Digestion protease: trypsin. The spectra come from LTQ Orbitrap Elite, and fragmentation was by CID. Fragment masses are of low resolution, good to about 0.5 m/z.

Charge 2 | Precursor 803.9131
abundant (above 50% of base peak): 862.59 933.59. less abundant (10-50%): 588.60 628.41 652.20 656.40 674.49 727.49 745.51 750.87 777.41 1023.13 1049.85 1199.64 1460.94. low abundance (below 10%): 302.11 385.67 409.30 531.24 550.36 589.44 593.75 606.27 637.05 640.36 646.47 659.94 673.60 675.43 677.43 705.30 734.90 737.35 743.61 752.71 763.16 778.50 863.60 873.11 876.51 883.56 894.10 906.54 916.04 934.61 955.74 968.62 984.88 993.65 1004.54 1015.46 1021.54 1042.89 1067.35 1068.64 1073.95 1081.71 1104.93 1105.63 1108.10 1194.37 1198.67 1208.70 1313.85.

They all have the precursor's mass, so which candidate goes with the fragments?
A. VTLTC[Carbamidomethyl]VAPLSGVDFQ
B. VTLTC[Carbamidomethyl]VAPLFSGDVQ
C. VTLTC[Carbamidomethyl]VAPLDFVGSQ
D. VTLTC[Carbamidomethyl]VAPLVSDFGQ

Choice A (VTLTC[Carbamidomethyl]VAPLSGVDFQ). Matched b and y ions per candidate: 11 for A, 7 for B, 7 for C and 7 for D.

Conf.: 0.99
Assigned peaks: 409.30 = y3+ | 862.59 = y8+ | 933.59 = y9+ | 674.49 = b6+ | 745.51 = b7+ | 955.74 = b9+ | 1198.67 = b12+ | 1313.85 = b13+ | 1460.94 = b14+ | 656.40 = b6-H2O+ | 727.49 = b7-H2O+ | 1081.71 = b11-H2O+ | 646.47 = a6+ | 675.43 = b6+ M+1 | 863.60 = y8+ M+1 | 934.61 = y9+ M+1